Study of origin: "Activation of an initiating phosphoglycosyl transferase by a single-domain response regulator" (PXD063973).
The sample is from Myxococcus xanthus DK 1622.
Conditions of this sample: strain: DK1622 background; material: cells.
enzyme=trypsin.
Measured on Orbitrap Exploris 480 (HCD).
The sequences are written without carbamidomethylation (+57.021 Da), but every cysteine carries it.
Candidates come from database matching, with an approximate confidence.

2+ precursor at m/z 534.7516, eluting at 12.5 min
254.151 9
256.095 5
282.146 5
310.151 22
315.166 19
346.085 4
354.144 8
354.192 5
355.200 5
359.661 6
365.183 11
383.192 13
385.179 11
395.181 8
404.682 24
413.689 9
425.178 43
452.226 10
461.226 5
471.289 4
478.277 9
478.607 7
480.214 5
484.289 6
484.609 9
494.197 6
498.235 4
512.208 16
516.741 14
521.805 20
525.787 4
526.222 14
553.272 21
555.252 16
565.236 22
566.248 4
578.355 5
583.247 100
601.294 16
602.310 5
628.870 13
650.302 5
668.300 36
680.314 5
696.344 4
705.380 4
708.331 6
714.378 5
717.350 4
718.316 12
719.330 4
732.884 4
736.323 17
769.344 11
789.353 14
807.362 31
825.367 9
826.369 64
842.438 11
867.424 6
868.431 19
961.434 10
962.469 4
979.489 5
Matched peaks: 315.166 is y4, 452.226 is y5, 553.272 is y6, 668.300 is y7, 769.344 is y8, 385.179 is y8 2+, 826.369 is y9, 413.689 is y9 2+, 825.367 is b8, 404.682 is y9-H2O 2+, 461.226 is y10-H2O 2+, 282.146 is b3-H2O, 383.192 is b4-H2O, 736.323 is b7-H2O, 807.362 is b8-H2O, 961.434 is b10-H2O, 310.151 is internal THA, 354.144 is internal DTH, 425.178 is internal DTHA
Assignment: ELGTDTHAPGA (99%)
Modified residues: none; Matched intensity: 44%; Neutral mass: 1067.489 Da; Residues the ladder does not order: E1-L2, P9-A11